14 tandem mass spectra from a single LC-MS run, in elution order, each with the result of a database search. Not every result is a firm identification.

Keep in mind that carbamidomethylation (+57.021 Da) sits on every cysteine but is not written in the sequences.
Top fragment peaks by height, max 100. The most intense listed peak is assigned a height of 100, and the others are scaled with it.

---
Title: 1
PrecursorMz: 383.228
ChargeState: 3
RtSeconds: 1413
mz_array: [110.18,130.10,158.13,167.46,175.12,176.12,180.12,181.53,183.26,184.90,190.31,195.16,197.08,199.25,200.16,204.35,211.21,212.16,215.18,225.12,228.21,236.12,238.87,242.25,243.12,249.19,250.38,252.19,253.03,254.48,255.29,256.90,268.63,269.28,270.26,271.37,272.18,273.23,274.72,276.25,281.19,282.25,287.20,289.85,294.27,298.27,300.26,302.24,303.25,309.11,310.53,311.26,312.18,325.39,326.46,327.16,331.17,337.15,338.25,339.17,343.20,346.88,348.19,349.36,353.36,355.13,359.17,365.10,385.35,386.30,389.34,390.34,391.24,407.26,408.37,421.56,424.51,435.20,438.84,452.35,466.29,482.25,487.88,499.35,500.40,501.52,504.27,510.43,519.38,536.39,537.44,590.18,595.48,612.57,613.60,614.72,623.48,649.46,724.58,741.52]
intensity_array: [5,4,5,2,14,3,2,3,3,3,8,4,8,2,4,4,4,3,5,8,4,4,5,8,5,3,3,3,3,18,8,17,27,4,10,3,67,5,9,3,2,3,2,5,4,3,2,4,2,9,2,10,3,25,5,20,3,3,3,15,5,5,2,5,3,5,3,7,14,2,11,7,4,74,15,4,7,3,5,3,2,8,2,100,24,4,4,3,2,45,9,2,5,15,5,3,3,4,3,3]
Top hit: RIHELNLPR
Estimated confidence: confident, 99%
PTMs: none; Formula: C50H86N18O13; Intensity explained: 53%; Source protein: Serpin domain-containing protein (JEQ12_008023, A0A835ZX46); Residues: 289-297; Organism: Ovis aries
Assignments: 110.18 H immonium, 175.12 y1, 242.25 a2, 268.63 b4++, 270.26 b2, 272.18 y2, 385.35 y3, 386.30 y3 isotope, 389.34 b3-H2O, 407.26 b3, 408.37 b3 isotope, 499.35 y4, 500.40 y4 isotope, 536.39 b4, 537.44 b4 isotope, 612.57 y5, 613.60 y5 isotope, 649.46 b5, 741.52 y6

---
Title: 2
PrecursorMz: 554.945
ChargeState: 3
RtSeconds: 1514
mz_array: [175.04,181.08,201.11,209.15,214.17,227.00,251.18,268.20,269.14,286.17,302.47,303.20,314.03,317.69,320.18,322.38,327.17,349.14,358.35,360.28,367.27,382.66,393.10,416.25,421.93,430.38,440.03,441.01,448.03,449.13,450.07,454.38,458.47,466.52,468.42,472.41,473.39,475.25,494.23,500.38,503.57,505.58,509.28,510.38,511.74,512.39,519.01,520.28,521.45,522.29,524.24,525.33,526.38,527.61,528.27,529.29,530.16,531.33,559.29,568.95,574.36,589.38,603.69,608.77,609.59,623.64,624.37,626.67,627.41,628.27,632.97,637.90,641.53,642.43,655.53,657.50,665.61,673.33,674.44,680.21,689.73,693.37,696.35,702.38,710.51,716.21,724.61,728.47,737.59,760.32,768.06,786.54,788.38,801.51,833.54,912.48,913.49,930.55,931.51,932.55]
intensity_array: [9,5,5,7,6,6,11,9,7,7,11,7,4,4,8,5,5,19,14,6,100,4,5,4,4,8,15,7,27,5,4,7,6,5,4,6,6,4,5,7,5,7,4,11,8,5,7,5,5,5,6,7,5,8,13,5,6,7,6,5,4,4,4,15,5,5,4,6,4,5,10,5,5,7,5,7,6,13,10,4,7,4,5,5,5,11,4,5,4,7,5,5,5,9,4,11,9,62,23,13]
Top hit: unidentified

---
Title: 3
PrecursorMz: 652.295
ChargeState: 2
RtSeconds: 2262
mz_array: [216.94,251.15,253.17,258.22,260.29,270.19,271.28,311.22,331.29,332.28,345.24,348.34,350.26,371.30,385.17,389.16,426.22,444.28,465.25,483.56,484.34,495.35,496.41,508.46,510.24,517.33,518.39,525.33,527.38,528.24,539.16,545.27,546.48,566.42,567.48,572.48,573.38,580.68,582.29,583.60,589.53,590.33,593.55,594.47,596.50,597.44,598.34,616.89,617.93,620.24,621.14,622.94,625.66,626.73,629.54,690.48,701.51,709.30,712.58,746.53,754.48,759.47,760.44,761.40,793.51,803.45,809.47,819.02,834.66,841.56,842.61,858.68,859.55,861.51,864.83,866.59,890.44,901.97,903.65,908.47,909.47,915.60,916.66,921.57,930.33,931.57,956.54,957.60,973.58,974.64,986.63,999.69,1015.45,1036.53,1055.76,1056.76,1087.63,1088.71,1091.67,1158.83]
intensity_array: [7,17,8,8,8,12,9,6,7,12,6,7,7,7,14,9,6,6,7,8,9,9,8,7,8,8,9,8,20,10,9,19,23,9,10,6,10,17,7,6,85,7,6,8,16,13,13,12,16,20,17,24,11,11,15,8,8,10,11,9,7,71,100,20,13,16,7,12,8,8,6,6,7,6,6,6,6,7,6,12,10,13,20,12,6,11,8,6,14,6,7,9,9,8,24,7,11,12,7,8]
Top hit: TDGDGVYTFNSK
Estimated confidence: probable, 90%
PTMs: none; Formula: C56H82N14O22; Intensity explained: 18%
Assignments: 331.29 y3-NH3, 348.34 y3, 389.16 b4, 495.35 y4, 517.33 a6, 527.38 b6-H2O, 545.27 b6, 596.50 y5, 690.48 b7-H2O, 759.47 y6, 809.47 b8, 841.56 y7-NH3, 858.68 y7, 915.60 y8, 956.54 b9, 1087.63 y10

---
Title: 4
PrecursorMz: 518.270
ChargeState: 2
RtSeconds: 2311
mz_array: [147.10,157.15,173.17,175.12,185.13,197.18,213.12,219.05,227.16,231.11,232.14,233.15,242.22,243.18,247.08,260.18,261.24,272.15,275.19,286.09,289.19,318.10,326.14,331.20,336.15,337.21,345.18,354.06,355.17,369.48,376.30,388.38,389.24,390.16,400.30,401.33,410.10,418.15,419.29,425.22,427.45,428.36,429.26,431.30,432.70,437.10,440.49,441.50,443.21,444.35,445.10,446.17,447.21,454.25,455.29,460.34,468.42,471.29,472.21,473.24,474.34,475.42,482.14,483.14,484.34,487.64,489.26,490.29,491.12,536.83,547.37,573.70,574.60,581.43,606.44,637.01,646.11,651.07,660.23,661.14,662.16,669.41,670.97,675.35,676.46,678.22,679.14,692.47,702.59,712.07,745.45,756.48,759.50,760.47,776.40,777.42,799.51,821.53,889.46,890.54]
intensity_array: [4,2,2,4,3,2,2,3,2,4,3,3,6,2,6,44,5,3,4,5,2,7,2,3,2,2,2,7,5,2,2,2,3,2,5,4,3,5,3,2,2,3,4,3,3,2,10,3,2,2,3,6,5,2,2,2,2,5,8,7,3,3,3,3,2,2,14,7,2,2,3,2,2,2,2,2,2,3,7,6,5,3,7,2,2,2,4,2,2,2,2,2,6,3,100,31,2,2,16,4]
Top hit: RGWFNDIK
Estimated confidence: likely, 70%
Assignments: 147.10 y1, 197.18 b2-NH3, 242.22 y2-H2O, 260.18 y2, 400.30 b3, 440.49 y7++, 471.29 y4-H2O, 472.21 y4-NH3, 489.26 y4, 547.37 b4, 776.40 b6, 777.42 b6 isotope, 889.46 b7, 890.54 b7 isotope

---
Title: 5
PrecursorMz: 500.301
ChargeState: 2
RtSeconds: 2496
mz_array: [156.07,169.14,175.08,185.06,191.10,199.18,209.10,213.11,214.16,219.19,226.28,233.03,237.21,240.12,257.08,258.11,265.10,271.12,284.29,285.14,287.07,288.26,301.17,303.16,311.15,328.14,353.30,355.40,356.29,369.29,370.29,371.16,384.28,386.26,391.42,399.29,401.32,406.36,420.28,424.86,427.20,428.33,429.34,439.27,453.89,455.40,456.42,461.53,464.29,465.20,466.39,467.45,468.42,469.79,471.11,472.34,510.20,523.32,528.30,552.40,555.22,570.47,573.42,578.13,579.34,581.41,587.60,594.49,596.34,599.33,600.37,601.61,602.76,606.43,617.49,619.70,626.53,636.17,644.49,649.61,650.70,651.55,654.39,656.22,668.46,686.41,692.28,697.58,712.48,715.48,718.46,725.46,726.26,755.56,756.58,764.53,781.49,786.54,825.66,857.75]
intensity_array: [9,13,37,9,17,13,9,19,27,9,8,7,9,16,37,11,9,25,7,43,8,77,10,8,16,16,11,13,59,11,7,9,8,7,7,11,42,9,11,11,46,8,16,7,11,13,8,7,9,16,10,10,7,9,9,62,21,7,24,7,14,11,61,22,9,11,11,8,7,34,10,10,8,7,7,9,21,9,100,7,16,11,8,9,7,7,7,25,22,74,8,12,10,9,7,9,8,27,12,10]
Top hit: AAAAAATALLR
Estimated confidence: confident, 99%
PTMs: none; Formula: C43H78N14O13; Intensity explained: 46%
Assignments: 175.08 y1, 214.16 b3, 285.14 b4, 288.26 y2, 356.29 b5, 384.28 y3-NH3, 401.32 y3, 427.20 b6, 428.33 b6 isotope, 472.34 y4, 528.30 b7, 573.42 y5, 599.33 b8, 600.37 b8 isotope, 644.49 y6, 712.48 b9, 715.48 y7, 786.54 y8

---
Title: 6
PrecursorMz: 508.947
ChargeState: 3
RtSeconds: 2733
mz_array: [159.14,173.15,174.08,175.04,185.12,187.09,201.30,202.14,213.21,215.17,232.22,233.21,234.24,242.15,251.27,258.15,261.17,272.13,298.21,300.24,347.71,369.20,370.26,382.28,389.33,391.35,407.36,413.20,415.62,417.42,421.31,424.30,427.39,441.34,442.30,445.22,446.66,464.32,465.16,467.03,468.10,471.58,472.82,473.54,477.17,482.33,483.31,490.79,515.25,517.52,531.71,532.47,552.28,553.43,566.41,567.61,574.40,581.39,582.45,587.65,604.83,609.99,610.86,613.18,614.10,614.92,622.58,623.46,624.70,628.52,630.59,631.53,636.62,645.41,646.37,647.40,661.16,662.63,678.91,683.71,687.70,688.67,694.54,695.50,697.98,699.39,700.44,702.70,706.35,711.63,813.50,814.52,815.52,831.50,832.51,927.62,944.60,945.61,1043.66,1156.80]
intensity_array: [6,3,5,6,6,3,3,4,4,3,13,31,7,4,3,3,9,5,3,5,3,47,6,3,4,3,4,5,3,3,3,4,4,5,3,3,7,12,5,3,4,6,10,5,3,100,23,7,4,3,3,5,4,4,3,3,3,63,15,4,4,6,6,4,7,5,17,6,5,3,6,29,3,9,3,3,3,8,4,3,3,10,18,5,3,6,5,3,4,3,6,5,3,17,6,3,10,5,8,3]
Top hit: NSSKDIWLVIHGR
Estimated confidence: confident, 99%
PTMs: none; Formula: C68H109N21O19; Intensity explained: 51%
Assignments: 159.14 W immonium, 202.14 b2, 232.22 y2, 261.17 a3, 272.13 b3-NH3, 369.20 y3, 370.26 y3 isotope, 472.82 b8++, 482.33 y4, 483.31 y4 isotope, 515.25 b5-NH3, 581.39 y5, 582.45 y5 isotope, 645.41 b6, 646.37 b6 isotope, 662.63 y11++, 694.54 y6, 695.50 y6 isotope, 831.50 b7, 832.51 b7 isotope, 944.60 b8, 945.61 b8 isotope, 1043.66 b9, 1156.80 b10

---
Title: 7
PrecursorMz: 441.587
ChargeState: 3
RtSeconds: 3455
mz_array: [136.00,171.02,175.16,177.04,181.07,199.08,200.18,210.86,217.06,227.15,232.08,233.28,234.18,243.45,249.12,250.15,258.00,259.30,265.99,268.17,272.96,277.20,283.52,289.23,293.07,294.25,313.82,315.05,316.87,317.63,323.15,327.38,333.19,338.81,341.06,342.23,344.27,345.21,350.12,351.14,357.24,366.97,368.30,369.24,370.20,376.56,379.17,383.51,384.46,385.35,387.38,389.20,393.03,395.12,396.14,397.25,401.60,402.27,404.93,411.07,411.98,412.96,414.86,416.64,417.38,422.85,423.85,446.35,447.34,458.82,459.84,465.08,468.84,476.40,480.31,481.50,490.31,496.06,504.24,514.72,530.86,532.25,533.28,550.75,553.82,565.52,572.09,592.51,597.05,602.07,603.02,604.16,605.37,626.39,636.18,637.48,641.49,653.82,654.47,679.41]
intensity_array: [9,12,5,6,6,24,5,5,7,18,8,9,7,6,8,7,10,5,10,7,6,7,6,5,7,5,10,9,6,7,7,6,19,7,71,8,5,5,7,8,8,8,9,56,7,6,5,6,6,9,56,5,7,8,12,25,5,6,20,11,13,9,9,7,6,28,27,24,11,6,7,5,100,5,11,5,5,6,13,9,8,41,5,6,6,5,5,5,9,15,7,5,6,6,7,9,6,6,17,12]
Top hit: unassigned

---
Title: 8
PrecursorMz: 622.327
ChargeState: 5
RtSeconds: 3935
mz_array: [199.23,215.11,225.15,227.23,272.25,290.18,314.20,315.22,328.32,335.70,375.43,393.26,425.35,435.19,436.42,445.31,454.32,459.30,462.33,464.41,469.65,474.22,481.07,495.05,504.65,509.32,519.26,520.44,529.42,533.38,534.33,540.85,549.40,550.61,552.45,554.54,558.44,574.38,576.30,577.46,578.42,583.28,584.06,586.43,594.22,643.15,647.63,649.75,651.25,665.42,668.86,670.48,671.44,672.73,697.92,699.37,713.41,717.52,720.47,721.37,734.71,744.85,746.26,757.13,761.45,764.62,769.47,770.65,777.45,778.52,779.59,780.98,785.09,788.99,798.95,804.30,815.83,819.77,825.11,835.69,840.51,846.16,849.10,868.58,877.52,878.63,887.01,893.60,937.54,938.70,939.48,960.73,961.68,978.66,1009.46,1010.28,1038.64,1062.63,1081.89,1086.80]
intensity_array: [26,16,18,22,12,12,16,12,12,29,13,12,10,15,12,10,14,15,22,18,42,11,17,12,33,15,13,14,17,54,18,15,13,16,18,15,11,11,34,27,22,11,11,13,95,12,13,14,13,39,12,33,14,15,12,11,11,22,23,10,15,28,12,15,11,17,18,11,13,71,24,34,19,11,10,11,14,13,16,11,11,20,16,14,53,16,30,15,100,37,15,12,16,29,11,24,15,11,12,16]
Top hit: LLSHTLLVTLACHHPNDFTPAVHASLDK
Estimated confidence: confident, 99%
PTMs: only the fixed ones; Formula: C139H219N39O40S; Intensity explained: 38%
Assignments: 199.23 a2, 227.23 b2, 314.20 b3, 445.31 y4-NH3, 462.33 y4, 469.65 y9++, 504.65 y14+++, 533.38 y5, 552.45 b5, 665.42 b6, 670.48 y6, 671.44 y6 isotope, 769.47 y7, 770.65 y7 isotope, 778.52 b7, 779.59 b7 isotope, 798.95 b14++, 825.11 y15++, 840.51 y8, 877.52 b8, 878.63 b8 isotope, 893.60 y16++, 937.54 y9, 938.70 y9 isotope, 978.66 b9, 1038.64 y10

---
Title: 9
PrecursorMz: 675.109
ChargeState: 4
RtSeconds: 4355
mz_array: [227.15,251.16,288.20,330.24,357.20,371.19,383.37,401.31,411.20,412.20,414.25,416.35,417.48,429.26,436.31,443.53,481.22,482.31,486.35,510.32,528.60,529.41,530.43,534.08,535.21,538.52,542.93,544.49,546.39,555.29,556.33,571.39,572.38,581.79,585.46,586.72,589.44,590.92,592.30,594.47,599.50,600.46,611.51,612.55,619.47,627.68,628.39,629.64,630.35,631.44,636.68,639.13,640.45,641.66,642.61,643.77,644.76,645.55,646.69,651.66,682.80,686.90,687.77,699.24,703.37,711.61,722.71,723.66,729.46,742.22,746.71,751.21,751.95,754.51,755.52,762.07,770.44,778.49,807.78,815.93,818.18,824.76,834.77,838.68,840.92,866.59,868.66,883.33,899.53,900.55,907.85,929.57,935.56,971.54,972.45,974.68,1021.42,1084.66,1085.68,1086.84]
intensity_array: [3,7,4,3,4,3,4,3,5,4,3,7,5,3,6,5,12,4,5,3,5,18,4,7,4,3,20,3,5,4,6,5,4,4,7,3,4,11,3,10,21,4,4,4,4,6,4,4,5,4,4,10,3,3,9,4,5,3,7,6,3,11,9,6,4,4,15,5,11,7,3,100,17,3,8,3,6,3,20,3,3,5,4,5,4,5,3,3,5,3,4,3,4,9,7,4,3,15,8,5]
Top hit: ANLEKAQSELLGAADEATRAEIQIR
Estimated confidence: confident, 99%
PTMs: none; Formula: C113H193N35O41; Intensity explained: 42%
Assignments: 288.20 y2, 416.35 y3, 529.41 y4, 530.43 y4 isotope, 542.93 b10++, 556.33 b5, 599.50 b11++ or a6, 640.45 y5-H2O, 686.90 y12++, 722.71 y13++, 729.46 y6, 751.21 y14++, 755.52 b7, 807.78 y15++, 971.54 b9, 972.45 b9 isotope, 1084.66 b10, 1085.68 b10 isotope

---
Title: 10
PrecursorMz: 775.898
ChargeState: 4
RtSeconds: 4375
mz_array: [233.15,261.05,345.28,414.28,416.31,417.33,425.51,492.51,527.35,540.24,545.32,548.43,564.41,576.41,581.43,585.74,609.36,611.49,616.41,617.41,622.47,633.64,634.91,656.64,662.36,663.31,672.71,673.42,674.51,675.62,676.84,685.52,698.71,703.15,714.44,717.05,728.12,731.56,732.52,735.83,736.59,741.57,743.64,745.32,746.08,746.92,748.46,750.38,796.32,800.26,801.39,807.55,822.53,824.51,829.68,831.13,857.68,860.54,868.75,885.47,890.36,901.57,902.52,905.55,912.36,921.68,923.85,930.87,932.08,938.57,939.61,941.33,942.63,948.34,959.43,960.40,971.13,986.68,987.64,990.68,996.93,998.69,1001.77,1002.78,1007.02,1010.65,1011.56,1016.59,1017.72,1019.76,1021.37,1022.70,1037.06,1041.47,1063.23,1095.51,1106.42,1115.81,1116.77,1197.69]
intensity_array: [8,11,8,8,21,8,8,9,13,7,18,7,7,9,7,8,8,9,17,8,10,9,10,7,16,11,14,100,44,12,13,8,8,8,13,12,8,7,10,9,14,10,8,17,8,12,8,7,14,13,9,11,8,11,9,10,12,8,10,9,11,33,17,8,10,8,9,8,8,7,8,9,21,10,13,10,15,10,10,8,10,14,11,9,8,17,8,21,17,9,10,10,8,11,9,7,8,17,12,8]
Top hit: not identified

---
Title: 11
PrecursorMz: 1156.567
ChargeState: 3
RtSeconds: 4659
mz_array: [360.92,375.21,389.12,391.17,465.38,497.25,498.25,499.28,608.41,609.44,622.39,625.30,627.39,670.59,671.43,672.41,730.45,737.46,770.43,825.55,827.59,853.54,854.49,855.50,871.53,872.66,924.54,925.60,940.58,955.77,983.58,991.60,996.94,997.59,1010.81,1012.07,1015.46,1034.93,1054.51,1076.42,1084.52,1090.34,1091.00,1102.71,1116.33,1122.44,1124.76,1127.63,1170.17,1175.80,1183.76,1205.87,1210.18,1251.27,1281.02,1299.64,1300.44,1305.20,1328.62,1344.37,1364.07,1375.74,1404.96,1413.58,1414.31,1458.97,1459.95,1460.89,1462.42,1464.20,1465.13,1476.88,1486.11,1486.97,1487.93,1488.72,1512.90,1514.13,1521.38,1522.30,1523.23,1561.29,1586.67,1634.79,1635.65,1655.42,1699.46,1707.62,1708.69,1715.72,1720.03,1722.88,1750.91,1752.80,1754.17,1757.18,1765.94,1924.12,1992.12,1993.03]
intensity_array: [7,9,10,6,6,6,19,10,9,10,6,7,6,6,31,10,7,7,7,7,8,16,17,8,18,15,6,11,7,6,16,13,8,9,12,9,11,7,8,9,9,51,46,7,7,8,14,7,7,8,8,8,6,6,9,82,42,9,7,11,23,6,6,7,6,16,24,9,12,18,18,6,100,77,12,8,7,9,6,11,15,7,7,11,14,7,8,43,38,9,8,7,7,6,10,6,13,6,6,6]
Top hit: VTPEAPFEPSQPPVIEGFSPSVYSTSEGFKEK
Estimated confidence: probable, 90%
PTMs: none; Formula: C159H235N35O52; Intensity explained: 27%
Assignments: 498.25 b5, 608.41 y5, 737.46 y6, 853.54 b8-H2O, 871.53 b8, 925.60 y8, 1054.51 b20++, 1090.34 y30+++, 1175.80 y10, 1183.76 b11, 1299.64 y24++, 1364.07 y25++, 1476.88 b14, 1486.11 y27++, 1521.38 y28++

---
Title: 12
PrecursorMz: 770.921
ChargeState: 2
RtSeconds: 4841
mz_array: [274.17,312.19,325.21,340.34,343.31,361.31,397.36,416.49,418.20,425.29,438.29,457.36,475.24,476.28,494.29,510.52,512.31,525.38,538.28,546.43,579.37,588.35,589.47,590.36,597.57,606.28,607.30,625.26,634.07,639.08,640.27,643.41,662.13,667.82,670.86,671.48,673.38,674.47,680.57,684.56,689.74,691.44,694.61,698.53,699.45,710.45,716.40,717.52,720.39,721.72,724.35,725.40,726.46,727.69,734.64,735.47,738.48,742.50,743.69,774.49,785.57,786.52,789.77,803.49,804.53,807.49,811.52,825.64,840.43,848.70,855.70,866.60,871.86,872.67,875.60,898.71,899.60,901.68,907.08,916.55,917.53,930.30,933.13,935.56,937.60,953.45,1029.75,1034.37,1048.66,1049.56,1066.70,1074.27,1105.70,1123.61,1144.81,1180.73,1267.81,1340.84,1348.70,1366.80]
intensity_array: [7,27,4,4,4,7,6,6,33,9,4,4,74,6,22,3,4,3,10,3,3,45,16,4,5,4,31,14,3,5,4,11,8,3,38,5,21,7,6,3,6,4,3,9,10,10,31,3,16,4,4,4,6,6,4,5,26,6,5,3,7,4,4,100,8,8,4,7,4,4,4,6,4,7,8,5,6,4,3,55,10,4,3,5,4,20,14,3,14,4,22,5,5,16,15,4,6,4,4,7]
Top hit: EAPVDLLSQIGGSVR
Estimated confidence: confident, 99%
PTMs: none; Formula: C66H113N19O23; Intensity explained: 70%
Assignments: 274.17 y2, 343.31 y3-H2O, 361.31 y3, 397.36 b4, 418.20 y4, 457.36 y5-H2O, 475.24 y5, 476.28 y5 isotope, 494.29 b5-H2O, 512.31 b5, 588.35 y6, 589.47 y6 isotope, 607.30 b6-H2O, 625.26 b6, 670.86 y13++, 699.45 y7-NH3, 710.45 a7, 716.40 y7, 717.52 y7 isotope, 720.39 b7-H2O, 738.48 b7, 803.49 y8, 804.53 y8 isotope, 807.49 b8-H2O, 825.64 b8, 899.60 y9-NH3, 916.55 y9, 917.53 y9 isotope, 935.56 b9-H2O, 953.45 b9, 1029.75 y10, 1048.66 b10-H2O, 1066.70 b10, 1105.70 b11-H2O, 1123.61 b11, 1144.81 y11, 1180.73 b12, 1267.81 b13, 1340.84 y13, 1348.70 b14-H2O, 1366.80 b14

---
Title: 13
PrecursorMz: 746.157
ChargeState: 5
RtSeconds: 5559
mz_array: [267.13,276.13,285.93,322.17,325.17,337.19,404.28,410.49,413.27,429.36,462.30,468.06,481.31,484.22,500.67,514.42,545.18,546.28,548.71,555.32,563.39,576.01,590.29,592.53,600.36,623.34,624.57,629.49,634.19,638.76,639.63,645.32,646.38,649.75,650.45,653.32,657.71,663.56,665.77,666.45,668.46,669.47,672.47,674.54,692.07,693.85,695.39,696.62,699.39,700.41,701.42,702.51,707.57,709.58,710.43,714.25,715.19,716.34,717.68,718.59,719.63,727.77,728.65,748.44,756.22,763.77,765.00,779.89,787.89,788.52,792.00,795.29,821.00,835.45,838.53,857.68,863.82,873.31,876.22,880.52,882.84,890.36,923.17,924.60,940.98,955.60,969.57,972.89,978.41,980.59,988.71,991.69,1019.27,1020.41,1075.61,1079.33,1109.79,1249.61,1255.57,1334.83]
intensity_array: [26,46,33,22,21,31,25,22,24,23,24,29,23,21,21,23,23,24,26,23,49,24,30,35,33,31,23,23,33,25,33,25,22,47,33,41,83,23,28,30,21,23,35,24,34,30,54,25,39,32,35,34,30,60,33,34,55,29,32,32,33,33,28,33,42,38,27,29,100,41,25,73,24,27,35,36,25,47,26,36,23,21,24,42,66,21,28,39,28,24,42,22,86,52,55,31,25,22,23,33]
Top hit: no peptide assigned

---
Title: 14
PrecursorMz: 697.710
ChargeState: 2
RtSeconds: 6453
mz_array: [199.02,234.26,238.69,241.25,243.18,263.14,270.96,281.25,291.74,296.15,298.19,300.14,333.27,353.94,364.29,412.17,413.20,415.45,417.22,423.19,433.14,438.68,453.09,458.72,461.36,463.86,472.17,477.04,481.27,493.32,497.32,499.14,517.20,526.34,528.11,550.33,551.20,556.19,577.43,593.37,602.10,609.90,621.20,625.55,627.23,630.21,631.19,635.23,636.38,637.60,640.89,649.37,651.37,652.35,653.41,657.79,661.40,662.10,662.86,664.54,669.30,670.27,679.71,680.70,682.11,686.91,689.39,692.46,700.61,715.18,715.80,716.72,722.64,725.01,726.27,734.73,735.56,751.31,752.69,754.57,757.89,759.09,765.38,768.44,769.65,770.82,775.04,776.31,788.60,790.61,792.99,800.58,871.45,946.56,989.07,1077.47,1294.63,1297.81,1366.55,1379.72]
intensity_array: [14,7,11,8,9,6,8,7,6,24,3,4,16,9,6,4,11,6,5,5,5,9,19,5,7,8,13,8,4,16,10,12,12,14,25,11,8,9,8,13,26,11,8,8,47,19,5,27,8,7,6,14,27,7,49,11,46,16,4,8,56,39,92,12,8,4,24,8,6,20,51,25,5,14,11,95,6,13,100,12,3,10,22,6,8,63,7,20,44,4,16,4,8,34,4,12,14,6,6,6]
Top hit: no reliable match

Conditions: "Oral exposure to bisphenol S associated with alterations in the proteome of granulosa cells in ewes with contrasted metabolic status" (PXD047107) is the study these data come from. Material from Ovis aries was analysed. Experimental condition: strain: Ile-de-France; material: granulosa cells from preovulatory follicles; fraction: gel band 4. The digesting enzyme was trypsin. Analysis was carried out on LTQ Orbitrap Velos. Fragment m/z values are accurate only to about 0.5.